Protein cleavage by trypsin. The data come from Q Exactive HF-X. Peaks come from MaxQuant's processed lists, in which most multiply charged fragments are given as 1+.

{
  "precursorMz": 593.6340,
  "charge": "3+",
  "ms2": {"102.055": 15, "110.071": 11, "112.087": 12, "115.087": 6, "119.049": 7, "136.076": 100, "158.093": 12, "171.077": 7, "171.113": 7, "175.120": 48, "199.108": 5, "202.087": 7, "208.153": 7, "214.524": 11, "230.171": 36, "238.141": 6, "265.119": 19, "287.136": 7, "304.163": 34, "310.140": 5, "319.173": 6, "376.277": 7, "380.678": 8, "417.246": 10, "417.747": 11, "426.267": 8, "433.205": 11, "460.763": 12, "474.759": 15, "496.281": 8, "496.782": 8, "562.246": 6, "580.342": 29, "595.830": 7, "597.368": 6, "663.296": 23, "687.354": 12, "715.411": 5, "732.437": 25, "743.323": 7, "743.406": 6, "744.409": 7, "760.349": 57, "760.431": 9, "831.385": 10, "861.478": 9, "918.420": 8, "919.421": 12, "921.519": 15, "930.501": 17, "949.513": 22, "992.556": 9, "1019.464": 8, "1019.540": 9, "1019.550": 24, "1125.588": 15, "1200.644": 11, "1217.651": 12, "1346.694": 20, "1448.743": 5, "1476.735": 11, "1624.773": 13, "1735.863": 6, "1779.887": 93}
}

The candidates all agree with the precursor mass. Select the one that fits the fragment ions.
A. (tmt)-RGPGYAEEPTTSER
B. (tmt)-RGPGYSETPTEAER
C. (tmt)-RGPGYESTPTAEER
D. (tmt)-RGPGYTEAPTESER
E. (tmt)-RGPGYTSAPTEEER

E

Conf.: almost certain, 99%
Assignments:
ion	m/z
imm Y	136.076
y6	760.349
y1	175.120
whole tag	230.171
y2	304.163
b4-NH3	580.342
a5	732.437
b8	1019.550
y5	663.296
b11	1346.694
int(YT)	265.119
b7-H2O	930.501
b7++	474.759
imm E	102.055
y1-NH3	158.093
b10	1217.651
imm R-NH3	112.087
y3	433.205
y7	831.385
b6	861.478
b5	760.431
y8	918.420
y6++	380.678
y9	1019.464
b2-NH3	426.267
y2-NH3	287.136
int(PT-CO)	171.113
y6-NH3	743.323
y4	562.246
b5-NH3	743.406
b4	597.368
int(PT)	199.108